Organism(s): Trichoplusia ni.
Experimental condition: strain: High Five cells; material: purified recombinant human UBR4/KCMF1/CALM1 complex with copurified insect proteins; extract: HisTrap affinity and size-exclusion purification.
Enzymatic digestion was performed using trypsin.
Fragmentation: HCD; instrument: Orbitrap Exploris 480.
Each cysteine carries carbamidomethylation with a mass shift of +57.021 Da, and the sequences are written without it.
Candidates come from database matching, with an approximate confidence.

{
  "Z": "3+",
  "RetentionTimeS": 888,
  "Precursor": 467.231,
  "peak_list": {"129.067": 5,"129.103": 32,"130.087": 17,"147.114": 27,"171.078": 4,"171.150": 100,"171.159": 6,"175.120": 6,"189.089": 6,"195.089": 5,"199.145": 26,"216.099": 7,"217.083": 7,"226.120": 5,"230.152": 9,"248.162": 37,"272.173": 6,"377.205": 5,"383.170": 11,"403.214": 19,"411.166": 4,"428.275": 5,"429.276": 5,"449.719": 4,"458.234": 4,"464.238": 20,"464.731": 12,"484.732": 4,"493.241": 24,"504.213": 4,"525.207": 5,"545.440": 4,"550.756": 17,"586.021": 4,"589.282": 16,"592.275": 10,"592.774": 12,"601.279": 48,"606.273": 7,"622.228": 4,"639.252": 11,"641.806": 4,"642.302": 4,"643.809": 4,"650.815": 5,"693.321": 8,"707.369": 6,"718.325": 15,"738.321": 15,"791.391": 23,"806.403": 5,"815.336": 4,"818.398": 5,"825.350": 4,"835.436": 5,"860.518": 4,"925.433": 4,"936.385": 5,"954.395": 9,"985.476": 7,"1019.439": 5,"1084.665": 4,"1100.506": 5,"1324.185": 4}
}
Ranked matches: {"VVTN[Deamidated]GHNNVSETK": "99%"}
Modifications: deamidation on N4
Calculated mass: 1398.6739 Da
Share of listed intensity explained: 64%
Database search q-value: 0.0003
Organism: Trichoplusia ni
Identified fragments: 171.15 = a2; 601.28 = y11++; 248.16 = y2; 129.10 = y1-H2O; 147.11 = y1; 199.15 = b2; 493.24 = y9++; 791.39 = y7; 464.24 = y4; 130.09 = y1-NH3; 550.76 = y10++; 464.73 = y8++; 592.28 = b6-NH3; 230.15 = y2-H2O; 217.08 = int TN[Deamidated]; 985.48 = y9; 189.09 = int TN[Deamidated]-CO; 650.82 = y12++; 1100.51 = y10; 195.09 = int GH; 377.21 = y3; 642.30 = y12-NH3++; 641.81 = y12-H2O++; 411.17 = int TN[Deamidated]GH; 484.73 = y9-NH3++